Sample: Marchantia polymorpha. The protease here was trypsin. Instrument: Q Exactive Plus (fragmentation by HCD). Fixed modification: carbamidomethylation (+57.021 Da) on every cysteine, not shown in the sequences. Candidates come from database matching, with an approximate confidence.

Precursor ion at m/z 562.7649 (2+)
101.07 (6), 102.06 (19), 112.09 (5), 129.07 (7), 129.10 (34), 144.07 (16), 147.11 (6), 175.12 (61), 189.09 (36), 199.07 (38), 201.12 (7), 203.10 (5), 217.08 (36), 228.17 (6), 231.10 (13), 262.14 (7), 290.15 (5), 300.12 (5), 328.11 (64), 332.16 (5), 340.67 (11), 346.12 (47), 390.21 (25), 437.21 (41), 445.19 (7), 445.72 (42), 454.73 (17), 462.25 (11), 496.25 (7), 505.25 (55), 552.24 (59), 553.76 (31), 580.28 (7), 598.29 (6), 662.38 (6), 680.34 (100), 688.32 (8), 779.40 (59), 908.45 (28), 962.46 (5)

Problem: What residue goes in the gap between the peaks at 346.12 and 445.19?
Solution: With a residue mass of 99.07, valine (V) matches the gap of 99.07.

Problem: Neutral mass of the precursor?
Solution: The neutral mass is 1123.515 Da, from (m/z − 1.00728) × 2.

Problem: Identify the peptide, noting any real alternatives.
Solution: DTEVKDFDR
Posterior probability: 0.99

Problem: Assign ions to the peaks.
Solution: 680.34: y5, 328.11: b3-H2O, 175.12: y1, 552.24: y4, 779.40: y6, 505.25: y8++, 346.12: b3, 445.72: y7-H2O++, 437.21: y3, 199.07: b2-H2O, 189.09: a2, 217.08: b2, 553.76: precursor-H2O++, 908.45: y7, 390.21: y6++, 102.06: immonium E, 454.73: y7++, 231.10: TE internal, 340.67: y5++, 688.32: b6, 445.19: b4, 496.25: y8-H2O++, 228.17: VK internal, 332.16: y5-NH3++, 112.09: immonium R-NH3, 290.15: y2, 203.10: TE-CO internal

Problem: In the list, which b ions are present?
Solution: b2, b3, b4 and b6.